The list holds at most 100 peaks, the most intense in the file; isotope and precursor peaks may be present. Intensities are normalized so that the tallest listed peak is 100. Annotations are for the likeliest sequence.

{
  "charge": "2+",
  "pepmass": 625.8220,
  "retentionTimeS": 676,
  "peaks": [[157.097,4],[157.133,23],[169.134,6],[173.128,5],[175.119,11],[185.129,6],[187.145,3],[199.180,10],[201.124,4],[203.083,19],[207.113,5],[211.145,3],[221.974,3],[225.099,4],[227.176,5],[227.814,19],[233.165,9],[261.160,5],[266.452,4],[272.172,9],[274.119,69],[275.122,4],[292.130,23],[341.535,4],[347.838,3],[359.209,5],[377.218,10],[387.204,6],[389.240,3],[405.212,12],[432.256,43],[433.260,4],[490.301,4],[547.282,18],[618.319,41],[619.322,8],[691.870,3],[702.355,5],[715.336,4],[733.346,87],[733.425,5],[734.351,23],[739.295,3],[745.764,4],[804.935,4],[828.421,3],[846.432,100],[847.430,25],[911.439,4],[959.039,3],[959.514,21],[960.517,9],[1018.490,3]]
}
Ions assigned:
* 175.119 = y1
* 432.256 = y4
* 547.282 = y5
* 618.319 = y6
* 733.346 = y7
* 846.432 = y8
* 959.514 = y9
* 292.130 = b3
* 405.212 = b4
* 715.336 = y7-H2O
* 828.421 = y8-H2O
* 274.119 = b3-H2O
* 387.204 = b4-H2O
* 377.218 = a4
* 173.128 = int. TV-CO
* 199.180 = int. LL-CO
* 201.124 = int. TV
* 227.176 = int. LL
* 233.165 = int. FL-CO
* 261.160 = int. FL
* 275.122 = b3-H2O 13C
* 433.260 = y4 13C
* 619.322 = y6 13C
* 734.351 = y7 13C
* 847.430 = y8 13C
* 960.517 = y9 13C
Likeliest peptide: GSFLLDADGTVR
Conf.: fair, 70%
Also possible: GSFLIDADGTVR - speculative, 25%
I/L variants: identical fragment masses.

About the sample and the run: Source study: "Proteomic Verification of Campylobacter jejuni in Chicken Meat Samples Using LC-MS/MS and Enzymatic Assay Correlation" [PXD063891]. Organism(s): Campylobacter jejuni. Bacterial colonies isolated from retail chicken meat, screened with a chromogenic hippuricase assay for Campylobacter jejuni, were analysed by shotgun proteomics to verify species identity. Isolates with both positive and negative enzymatic results were included. Sample details: material: bacterial colonies isolated from retail chicken meat; medium: selective agar, microaerobic, 37 °C; extract: whole-cell lysate, in-gel trypsin digest. Proteolysis was carried out with trypsin. Measurements were performed with Orbitrap Exploris 240 as the instrument.